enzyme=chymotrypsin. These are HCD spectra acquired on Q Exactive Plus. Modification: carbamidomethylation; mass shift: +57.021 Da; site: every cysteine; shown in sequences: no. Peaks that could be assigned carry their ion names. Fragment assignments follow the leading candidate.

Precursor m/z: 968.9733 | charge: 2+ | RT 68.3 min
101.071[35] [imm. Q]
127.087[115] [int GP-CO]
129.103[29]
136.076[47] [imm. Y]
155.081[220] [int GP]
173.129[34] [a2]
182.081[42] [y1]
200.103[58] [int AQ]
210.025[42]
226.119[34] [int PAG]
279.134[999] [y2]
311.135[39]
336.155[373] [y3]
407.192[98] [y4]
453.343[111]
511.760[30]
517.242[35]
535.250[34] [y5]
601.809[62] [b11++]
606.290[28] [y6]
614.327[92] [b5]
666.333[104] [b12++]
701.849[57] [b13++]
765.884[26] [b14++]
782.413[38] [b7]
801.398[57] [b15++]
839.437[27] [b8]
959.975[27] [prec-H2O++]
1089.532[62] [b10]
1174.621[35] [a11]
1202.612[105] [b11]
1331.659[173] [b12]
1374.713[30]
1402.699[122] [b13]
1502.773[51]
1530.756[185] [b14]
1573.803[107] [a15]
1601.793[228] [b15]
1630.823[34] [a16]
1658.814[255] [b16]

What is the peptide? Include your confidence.
SLQERPAGSYLEAQAGPY 99%

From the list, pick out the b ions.
b5, b7, b8, b10, b11, b12, b13, b14, b15 and b16.

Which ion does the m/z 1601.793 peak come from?
m/z 1601.793 corresponds to b15, i.e. the first 15 residues (SLQERPAGSYLEAQA), charge 1+.